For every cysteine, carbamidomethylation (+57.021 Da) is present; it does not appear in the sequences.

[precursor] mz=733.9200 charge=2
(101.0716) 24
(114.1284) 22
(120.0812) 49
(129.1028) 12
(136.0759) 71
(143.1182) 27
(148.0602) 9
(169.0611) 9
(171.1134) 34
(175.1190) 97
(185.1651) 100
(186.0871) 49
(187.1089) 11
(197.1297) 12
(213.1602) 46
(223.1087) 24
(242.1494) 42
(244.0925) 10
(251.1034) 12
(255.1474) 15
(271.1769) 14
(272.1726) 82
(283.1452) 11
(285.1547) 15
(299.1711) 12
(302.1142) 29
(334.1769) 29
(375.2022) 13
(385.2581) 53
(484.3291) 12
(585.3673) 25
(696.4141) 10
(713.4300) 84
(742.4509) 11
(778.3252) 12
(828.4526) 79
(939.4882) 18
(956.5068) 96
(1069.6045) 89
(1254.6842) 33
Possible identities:
  LVGQLQDQTVLPR	0.99
Modifications: none; Formula: C64H111N19O20; Theoretical neutral mass: 1465.8253 Da; Error: +0.1 ppm; Matched intensity: 71%; Source protein: Huntingtin-interacting protein 1-related protein (Hip1r, Q9JKY5); Residues: 735-747; Protein's organism: Mus musculus; Cleavage: one end was not made by the enzyme
Peak assignments:
Q immonium	101.0716
y1+	175.1190
a2+	185.1651
GQ internal	186.0871
b2+	213.1602
QL internal	242.1494
QD internal	244.0925
y2-NH3+	255.1474
y2+	272.1726
VGQ internal	285.1547
GQL internal	299.1711
y3+	385.2581
y4+	484.3291
y5+	585.3673
y6-NH3+	696.4141
y6+	713.4300
y7+	828.4526
y8-NH3+	939.4882
y8+	956.5068
y9+	1069.6045
y11+	1254.6842

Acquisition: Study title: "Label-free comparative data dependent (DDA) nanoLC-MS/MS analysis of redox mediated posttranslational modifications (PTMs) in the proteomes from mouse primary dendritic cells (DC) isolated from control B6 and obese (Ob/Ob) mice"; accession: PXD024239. Source organism: Mus musculus. The study asks whether obesity and type 2 diabetes-like metabolic conditions increase glycation, glycoxidation and carbonylation of proteins in antigen presenting cells. Dendritic cells were isolated from leptin-deficient Ob/Ob mice and age-matched C57BL/6 controls in biological triplicates, and label-free bottom-up proteomics mapped redox-mediated post-translational modifications. Protein digestion was performed with trypsin. The measurements were made on Q Exactive HF.